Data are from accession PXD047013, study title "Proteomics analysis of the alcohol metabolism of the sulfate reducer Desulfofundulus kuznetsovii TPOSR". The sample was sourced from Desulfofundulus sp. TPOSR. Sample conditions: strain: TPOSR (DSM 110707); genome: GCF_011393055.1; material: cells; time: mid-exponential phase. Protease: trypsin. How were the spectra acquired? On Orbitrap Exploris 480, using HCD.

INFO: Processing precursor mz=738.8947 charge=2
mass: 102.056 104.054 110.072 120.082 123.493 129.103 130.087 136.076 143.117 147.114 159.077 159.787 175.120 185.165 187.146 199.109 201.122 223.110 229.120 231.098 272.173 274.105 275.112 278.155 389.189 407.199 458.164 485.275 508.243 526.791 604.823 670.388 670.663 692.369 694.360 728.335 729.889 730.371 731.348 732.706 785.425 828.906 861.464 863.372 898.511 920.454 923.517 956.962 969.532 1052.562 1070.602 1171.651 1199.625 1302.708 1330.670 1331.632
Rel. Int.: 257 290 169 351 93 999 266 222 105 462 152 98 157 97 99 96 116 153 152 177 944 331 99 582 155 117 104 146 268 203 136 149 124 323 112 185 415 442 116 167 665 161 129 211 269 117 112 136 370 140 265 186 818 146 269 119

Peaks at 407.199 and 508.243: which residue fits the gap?
Taking the difference yields 101.044, in agreement with threonine (T), residue mass 101.048.

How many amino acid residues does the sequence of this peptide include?
It has 13 residues.

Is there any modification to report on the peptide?
None.

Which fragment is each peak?
129.103,y1-H2O
1199.625,b11
785.425,b7
278.155,y2
147.114,y1
730.371,prec-NH3^2
729.889,prec-H2O^2
969.532,b9
692.369,y6
104.054,immonium M
1330.670,b12
898.511,b8
508.243,y4
130.087,y1-NH3
1070.602,b10
102.056,immonium E
526.791,b10-H2O^2
231.098,internal-TE
389.189,y3-H2O
229.120,internal-LD
159.077,internal-GT
670.388,b6
485.275,b9^2
1052.562,b10-H2O
407.199,y3

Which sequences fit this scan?
1. REGTLLDLATEMK (very strong)

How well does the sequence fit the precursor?
The theoretical m/z is 738.8900, which gives an error of +6.4 ppm.

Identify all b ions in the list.
b6, b7, b8, b9, b10, b11 and b12.

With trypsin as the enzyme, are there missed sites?
1, C-terminal to R1.